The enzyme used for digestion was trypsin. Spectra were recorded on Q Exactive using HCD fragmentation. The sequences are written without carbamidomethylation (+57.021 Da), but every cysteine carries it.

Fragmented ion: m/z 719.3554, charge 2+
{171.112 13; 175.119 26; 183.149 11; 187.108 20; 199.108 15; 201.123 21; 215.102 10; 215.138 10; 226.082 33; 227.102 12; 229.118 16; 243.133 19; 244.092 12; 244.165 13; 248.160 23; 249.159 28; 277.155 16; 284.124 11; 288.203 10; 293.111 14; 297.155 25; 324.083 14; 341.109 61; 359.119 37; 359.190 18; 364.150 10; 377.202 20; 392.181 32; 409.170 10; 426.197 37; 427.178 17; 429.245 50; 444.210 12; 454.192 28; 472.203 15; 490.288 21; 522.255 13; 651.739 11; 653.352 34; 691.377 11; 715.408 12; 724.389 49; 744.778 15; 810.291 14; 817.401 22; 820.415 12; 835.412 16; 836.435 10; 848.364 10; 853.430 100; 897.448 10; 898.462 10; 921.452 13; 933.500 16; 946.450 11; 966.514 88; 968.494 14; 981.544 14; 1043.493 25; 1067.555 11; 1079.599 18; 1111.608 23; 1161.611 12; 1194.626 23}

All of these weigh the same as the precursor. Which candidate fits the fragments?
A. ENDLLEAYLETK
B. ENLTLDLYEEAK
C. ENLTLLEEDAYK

The answer is A.

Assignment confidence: 90%
Ion assignments: 201.123 is DL-CO internal, 215.138 is LE-CO internal, 226.082 is b2-H2O, 229.118 is DL internal, 243.133 is LE internal, 244.092 is b2, 248.160 is y2, 249.159 is YL-CO internal, 277.155 is YL internal, 341.109 is b3-H2O, 359.119 is b3, 359.190 is y3-H2O, 364.150 is EAY internal, 377.202 is y3, 444.210 is a4, 454.192 is b4-H2O, 472.203 is b4, 490.288 is y4, 653.352 is y5, 724.389 is y6, 835.412 is y7-H2O, 853.430 is y7, 966.514 is y8, 1079.599 is y9, 1194.626 is y10